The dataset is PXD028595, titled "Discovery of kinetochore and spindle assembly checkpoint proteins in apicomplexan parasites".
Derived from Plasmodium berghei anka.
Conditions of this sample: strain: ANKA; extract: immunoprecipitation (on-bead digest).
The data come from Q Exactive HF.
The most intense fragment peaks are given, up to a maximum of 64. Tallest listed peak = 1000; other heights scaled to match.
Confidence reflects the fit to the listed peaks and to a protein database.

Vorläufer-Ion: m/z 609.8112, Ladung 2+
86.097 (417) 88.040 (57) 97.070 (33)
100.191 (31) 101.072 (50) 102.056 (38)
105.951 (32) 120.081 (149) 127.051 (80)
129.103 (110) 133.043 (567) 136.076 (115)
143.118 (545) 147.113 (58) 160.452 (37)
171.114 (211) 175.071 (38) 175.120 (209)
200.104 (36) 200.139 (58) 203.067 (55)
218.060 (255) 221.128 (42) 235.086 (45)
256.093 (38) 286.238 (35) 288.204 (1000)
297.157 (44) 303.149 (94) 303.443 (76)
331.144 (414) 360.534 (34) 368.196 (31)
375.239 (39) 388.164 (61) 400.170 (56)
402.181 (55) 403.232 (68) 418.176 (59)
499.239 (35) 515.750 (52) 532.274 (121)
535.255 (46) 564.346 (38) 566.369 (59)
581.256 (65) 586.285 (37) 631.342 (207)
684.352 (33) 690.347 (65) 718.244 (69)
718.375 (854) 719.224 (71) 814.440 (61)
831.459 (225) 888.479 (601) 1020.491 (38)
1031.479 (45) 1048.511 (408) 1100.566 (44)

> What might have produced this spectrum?
1. AVC[+57.0215]GLSVEDIR (0.99)

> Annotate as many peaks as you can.
immonium L/I (86.10) | immonium D (88.04) | immonium E (102.06) | immonium C(cam) (133.04) | a2 (143.12) | b2 (171.11) | y1 (175.12) | C[+57.0215]G internal (218.06) | y2 (288.20) | a3 (303.15) | b3 (331.14) | b4 (388.16) | y3 (403.23) | C[+57.0215]GLS internal (418.18) | y9-18^2 (515.75) | y4 (532.27) | y5 (631.34) | y6 (718.38) | y7-17 (814.44) | y7 (831.46) | y8 (888.48) | y9-17 (1031.48) | y9 (1048.51)

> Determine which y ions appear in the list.
y1, y2, y3, y4, y5, y6, y7, y8 and y9.

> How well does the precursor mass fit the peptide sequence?
With a calculated m/z of 609.8110, the error comes to +0.3 ppm.